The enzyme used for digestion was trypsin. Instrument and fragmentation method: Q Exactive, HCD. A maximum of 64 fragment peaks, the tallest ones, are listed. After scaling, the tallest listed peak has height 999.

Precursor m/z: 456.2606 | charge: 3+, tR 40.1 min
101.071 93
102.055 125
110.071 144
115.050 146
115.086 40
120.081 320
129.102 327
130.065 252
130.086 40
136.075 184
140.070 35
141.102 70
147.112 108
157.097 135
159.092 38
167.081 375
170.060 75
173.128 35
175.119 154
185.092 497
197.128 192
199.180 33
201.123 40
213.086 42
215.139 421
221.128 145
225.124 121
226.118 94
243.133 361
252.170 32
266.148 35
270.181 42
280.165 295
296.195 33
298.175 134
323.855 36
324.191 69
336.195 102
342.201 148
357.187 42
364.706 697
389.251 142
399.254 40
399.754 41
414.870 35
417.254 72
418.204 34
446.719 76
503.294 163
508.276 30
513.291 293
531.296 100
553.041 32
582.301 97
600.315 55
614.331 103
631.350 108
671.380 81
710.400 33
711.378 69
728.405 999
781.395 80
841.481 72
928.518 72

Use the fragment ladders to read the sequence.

Since the precursor at m/z 456.2606 has charge 3+, its neutral mass is 1365.760 Da.

The y series goes from the C-terminus, and its starting value is water plus a proton (19.018):
y1 147.112: +128.094 = K
y ion 389.251: +242.139 = a gap consistent with E + L/I, or K + N
y ion 503.294: +114.043 = N
y ion 631.350: +128.056 = Q
y ion 728.405: +97.055 = P
y ion 841.481: +113.076 = L/I
y ion 928.518: +87.037 = S
Taking the last y ion from MH+ leaves 438.25 = a stretch of undetermined residues

b series, N-terminal end first, starting from the mass of a proton (1.007):
b2 243.133: +242.126 = a gap consistent with E + L/I, or K + N
b3 342.201: +99.068 = V

From b 342.201, y 928.518 and the neutral mass: 97.06 = P

Reading, N- to C-terminus: [242.126 Da]VPSLPQN[242.139 Da]K (unresolved stretches are given as masses). L stands for leucine or isoleucine, which have the same mass.

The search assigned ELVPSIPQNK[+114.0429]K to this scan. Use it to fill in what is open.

242.126 = EL (calculated 242.127)
242.139 = K[+114.0429] (calculated 242.138)
Its calculated mass is 1365.762 Da, and the precursor gives 1365.760.

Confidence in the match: 99%
Identified fragments: 147.11 -> y1 | 389.25 -> y2 | 503.29 -> y3 | 631.35 -> y4 | 728.41 -> y5 | 364.71 -> y5 2+ | 841.48 -> y6 | 928.52 -> y7 | 513.29 -> y8 2+ | 243.13 -> b2 | 342.20 -> b3 | 129.10 -> y1-H2O | 130.09 -> y1-NH3 | 614.33 -> y4-NH3 | 711.38 -> y5-NH3 | 225.12 -> b2-H2O | 324.19 -> b3-H2O | 508.28 -> b5-H2O | 102.06 -> a1 | 215.14 -> a2 | 157.10 -> int PS-CO | 167.08 -> int PS-H2O | 173.13 -> int SI-CO | 185.09 -> int PS | 197.13 -> int VP | 201.12 -> int SI | 226.12 -> int PQ | 280.17 -> int PSI-H2O | 298.18 -> int PSI | 357.19 -> int NK[+114.0429] | 582.30 -> int PQNK[+114.0429] | 101.07 -> Q immonium